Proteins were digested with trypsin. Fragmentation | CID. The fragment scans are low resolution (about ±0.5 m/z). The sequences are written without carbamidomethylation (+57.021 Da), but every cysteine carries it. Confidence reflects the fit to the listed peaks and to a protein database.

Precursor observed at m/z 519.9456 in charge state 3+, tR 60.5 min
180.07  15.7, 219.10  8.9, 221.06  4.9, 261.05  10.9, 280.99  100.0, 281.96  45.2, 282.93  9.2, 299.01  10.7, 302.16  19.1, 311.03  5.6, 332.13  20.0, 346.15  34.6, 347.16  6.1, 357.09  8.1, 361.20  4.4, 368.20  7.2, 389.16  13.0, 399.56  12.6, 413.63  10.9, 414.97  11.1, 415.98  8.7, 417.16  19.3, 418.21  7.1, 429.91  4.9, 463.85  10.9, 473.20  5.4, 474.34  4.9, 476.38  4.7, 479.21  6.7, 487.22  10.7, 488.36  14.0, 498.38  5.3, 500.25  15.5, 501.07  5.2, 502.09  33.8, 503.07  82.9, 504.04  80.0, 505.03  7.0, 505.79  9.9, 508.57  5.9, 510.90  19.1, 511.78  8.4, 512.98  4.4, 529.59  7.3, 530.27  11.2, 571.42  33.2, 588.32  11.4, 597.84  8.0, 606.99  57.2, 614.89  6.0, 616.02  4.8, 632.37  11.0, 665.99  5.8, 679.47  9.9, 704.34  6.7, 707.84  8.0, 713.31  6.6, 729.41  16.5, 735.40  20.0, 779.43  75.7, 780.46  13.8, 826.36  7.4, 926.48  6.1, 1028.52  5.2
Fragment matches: 346.15: y3, 417.16: y4, 530.27: y5, 729.41: y7, 429.91: y8^2+, 614.89: y12^2+, 679.47: y13^2+, 500.25: b5, 1028.52: b10, 571.42: b11^2+, 606.99: b12^2+, 505.79: b10-H2O^2+, 597.84: b12-H2O^2+, 302.16: a3, 418.21: y4 isotope, 501.07: b5 isotope
Ranked matches:
1. SLEGLTVEQALAGNR (very likely)
Modifications: none; Formula: C65H112N20O24; Calculated mass: 1556.8158 Da; Mass error: -0.6 ppm; Cleavages seen: 8 of 14; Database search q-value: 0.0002; Neutral mass: 1556.815 Da; Order not fixed by the main ion series: S1-L2, G4-L5, T6-V7, Q9-A10, G13-R15